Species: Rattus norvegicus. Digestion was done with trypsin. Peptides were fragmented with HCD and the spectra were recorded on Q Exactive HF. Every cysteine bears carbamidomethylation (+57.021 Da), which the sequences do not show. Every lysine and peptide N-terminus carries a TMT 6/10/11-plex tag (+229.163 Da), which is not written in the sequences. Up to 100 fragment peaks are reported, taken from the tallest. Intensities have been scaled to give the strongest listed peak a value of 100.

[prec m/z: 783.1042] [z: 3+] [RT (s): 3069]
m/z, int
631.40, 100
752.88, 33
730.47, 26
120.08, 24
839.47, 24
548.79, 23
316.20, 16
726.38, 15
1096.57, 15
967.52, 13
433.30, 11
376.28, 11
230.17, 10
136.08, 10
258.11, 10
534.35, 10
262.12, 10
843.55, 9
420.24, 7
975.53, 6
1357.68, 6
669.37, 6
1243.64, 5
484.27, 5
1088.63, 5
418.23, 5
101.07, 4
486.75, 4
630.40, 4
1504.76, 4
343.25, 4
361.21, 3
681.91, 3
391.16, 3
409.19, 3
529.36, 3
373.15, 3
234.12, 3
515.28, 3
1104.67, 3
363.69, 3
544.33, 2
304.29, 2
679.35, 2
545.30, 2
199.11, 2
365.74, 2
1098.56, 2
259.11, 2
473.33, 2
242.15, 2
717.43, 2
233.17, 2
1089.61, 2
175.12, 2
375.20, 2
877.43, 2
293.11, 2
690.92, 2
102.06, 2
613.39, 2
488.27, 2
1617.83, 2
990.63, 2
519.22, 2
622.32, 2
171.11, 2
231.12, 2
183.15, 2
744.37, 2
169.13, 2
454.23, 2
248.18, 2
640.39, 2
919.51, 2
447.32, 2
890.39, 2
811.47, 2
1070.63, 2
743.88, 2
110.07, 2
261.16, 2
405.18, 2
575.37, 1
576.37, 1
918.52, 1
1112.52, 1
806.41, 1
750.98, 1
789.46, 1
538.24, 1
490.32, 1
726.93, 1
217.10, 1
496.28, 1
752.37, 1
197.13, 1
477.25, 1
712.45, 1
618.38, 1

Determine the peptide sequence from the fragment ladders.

The precursor appears at m/z 783.1042 with charge 3+; its neutral mass is 2346.291 Da.

y ladder, read from the C-terminal end, beginning with water plus a proton (19.018):
y1 376.28: +357.26 = K(+229.16)
y2 433.30: +57.02 = G
y3 534.35: +101.05 = T
y4 631.40: +97.05 = P
y5 730.47: +99.07 = V
y6 843.55: +113.08 = L/I
y7 990.63: +147.08 = F
y8 1104.67: +114.04 = N
Gap between the last y ion and the whole peptide (MH+): 1242.63 = an unread stretch

For the b series, read from the N-terminus and start from a proton (1.007):
b1 361.21: +360.20 = M with the terminal +229.16
b2 418.23: +57.02 = G
b3 515.28: +97.05 = P
b5 669.37: +154.09 = a gap that could be G + P
b6 726.38: +57.01 = G
b7 839.47: +113.09 = L/I
b8 967.52: +128.05 = Q
b9 1096.57: +129.05 = E
b10 1243.64: +147.07 = F
b11 1357.68: +114.04 = N
b12 1504.76: +147.08 = F
b13 1617.83: +113.07 = L/I

Putting the steps together: MGP(154.09 Da)GLQEFNFLVPTGK. This is not a full sequence. Any L could be I.

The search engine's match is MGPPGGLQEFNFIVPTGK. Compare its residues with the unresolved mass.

PG weighs 154.074, for the gap of 154.09.
The whole peptide comes to 2346.281 Da, against 2346.291 measured.

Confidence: high, 99%
Identified fragments: 101.07: immonium Q, 102.06: immonium E, 120.08: immonium F, 169.13: VP-CO internal, 171.11: GL internal, 197.13: VP internal, 199.11: PT internal, 230.17: intact tag, 233.17: FI-CO internal, 234.12: FN-CO internal, 242.15: LQ internal, 258.11: QE internal, 261.16: FI internal, 262.12: FN internal, 316.20: y4 2+, 361.21: b1, 365.74: y5 2+, 373.15: EFN-H2O internal, 375.20: NFI internal, 376.28: y1, 391.16: EFN internal, 405.18: QEF internal, 409.19: FNF internal, 418.23: b2, 433.30: y2, 515.28: b3, 519.22: QEFN internal, 534.35: y3, 544.33: y8-NH3 2+, 613.39: y4-H2O, 631.40: y4, 669.37: b5, 712.45: y5-H2O, 726.38: b6, 730.47: y5, 811.47: y12 2+, 839.47: b7, 843.55: y6, 967.52: b8, 990.63: y7, 1096.57: b9, 1104.67: y8, 1243.64: b10, 1357.68: b11, 1504.76: b12, 1617.83: b13